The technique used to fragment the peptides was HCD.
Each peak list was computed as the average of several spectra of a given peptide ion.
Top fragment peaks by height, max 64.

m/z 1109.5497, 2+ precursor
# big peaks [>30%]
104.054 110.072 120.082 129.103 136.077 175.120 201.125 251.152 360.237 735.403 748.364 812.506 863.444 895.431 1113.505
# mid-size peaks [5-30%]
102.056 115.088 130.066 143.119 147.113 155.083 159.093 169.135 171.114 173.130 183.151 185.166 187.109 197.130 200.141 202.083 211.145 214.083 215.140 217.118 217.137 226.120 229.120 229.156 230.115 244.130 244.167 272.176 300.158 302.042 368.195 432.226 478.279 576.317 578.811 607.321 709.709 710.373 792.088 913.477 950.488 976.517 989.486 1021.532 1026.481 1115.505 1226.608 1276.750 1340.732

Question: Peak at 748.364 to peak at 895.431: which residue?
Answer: The gap amounts to 147.067; the matching residue is phenylalanine (F) at residue mass 147.068.

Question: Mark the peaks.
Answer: y1+ +R 175.120; y3+ +GK 360.237; y5+ +TD 576.317; y7+ +GD 748.364; y8+ +F 895.431; b2+ +LH 251.152; b4+ +NI 478.279; b5+ +E 607.321; b7+ +QQ 863.444; b8+ +L 976.517; Imm-E 102.056; Imm-M 104.054; Imm-H 110.072; Imm-F 120.082

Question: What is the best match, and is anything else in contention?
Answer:
- LHNIEQQLLSM(ox)FGDTDGKR (firm)